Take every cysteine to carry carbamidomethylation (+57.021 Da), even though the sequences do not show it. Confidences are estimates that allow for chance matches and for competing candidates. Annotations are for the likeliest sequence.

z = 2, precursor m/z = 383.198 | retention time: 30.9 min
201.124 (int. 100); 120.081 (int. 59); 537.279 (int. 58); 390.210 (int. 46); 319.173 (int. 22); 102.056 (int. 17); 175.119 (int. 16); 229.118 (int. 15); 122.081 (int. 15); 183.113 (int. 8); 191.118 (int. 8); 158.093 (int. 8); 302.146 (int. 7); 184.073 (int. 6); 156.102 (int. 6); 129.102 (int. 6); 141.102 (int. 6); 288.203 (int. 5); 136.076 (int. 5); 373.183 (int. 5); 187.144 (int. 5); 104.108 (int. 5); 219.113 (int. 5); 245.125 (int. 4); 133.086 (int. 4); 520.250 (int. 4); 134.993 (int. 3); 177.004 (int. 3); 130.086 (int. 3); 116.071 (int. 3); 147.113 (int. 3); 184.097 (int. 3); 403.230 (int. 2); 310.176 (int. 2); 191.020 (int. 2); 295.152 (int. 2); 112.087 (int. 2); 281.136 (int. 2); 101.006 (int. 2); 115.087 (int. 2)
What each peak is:
mz,ion
112.087,R-NH3 immonium
120.081,F immonium
158.093,y1-NH3+
175.119,y1+
191.118,int. FA-CO
201.124,a2+
219.113,int. FA
229.118,b2+
245.125,y2-NH3+
302.146,y3-NH3+
319.173,y3+
373.183,y4-NH3+
390.210,y4+
520.250,y5-NH3+
537.279,y5+
Sequences that fit:
#1 DLFAGSR (prob. 98%)
Molecular formula: C33H52N10O11
Backbone bonds with an ion: 4 of 6

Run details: Derived from Macrostomum lignano. Conditions of this sample: strain: DV1. Cleavage enzyme: trypsin. Fragment spectra were generated by HCD and measured on Q Exactive.